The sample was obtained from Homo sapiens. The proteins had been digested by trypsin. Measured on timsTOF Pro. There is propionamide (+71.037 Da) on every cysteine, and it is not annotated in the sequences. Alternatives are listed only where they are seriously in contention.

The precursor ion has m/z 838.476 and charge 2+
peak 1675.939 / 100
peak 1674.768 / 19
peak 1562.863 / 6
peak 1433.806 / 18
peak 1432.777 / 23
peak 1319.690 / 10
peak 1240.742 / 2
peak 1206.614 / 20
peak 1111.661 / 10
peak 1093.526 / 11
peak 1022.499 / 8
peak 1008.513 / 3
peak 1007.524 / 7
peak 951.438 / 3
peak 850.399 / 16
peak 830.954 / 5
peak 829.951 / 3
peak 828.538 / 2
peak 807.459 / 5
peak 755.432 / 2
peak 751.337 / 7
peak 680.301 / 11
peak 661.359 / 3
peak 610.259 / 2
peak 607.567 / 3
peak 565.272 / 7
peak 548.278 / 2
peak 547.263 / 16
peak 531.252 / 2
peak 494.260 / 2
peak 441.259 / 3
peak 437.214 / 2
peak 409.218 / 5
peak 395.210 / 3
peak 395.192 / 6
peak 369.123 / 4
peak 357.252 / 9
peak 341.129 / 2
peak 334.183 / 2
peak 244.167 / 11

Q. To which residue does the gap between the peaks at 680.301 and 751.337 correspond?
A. gap=71.036; residue=alanine (A); residue mass=71.037

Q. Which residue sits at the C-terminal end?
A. K, that is, lysine.

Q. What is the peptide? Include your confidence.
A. IEGHQDAVTAALLIPK
Estimated probability: 99%

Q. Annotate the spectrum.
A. y(2) +PK at 244.167, y(3) +I at 357.252, y(11) at 1111.661, y(14) +GHQ at 1433.806, y(15) +E at 1562.863, b(4) at 437.214, b(5) +Q at 565.272, b(6) +D at 680.301, b(7) +A at 751.337, b(8) +V at 850.399, b(9) +T at 951.438, b(10) +A at 1022.499, b(11) +A at 1093.526, b(11)^2+ at 547.263, b(12) +L at 1206.614, b(13) +L at 1319.690, b(14) +I at 1432.777, a(4) at 409.218, parent-17^2+ at 829.951, parent at 1675.939

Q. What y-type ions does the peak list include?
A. y2, y3, y11, y14 and y15.

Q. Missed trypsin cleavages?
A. No missed sites.